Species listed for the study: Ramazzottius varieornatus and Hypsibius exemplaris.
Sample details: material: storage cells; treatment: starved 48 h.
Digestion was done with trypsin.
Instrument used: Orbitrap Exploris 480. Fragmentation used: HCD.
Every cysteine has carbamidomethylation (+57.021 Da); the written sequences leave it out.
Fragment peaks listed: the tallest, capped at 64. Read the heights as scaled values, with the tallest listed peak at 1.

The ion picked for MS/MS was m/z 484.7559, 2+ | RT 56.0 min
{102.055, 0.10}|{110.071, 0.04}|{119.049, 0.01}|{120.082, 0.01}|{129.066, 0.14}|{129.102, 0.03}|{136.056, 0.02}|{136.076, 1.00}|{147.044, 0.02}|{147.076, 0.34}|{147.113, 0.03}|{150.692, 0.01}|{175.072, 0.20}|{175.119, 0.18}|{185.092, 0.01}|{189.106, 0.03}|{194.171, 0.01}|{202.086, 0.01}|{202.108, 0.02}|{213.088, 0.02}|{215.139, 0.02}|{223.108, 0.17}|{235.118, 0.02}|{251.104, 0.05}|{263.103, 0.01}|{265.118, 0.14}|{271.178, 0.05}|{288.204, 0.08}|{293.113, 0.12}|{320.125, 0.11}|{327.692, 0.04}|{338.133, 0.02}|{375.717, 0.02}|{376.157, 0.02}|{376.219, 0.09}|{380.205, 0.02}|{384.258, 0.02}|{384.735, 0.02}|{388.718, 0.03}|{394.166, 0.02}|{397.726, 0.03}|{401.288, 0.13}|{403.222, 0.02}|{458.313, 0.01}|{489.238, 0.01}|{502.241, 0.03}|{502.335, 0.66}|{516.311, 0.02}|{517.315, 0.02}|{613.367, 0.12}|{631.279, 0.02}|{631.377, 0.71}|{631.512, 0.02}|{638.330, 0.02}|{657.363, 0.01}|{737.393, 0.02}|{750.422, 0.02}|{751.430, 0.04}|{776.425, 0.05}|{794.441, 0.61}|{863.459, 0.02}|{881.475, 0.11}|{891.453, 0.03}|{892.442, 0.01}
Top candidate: SSYETILR
Probability: 0.99
Other candidates: -
Modifications: none; Molecular formula: C42H69N11O15; Theoretical neutral mass: 967.4975 Da; Error: -0.2 ppm; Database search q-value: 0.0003; Source protein: Peptidase M13 C-terminal domain-containing protein (RvY_02635-1, A0A1D1UNS9); Protein positions: 451-458; Organism: Ramazzottius varieornatus; Measured neutral mass: 967.497 Da
Assigned peaks:
102.055  imm(E)
136.076  imm(Y)
147.076  a2
175.072  b2
175.119  y1
215.139  int. TI
223.108  int. SY-CO
251.104  int. SY
265.118  int. YE-CO
271.178  y2-NH3
288.204  y2
293.113  int. YE
320.125  b3-H2O
338.133  b3
384.258  y3-NH3
388.718  y6-H2O²⁺
397.726  y6²⁺
401.288  y3
502.335  y4
613.367  y5-H2O
631.377  y5
776.425  y6-H2O
794.441  y6
863.459  y7-H2O
881.475  y7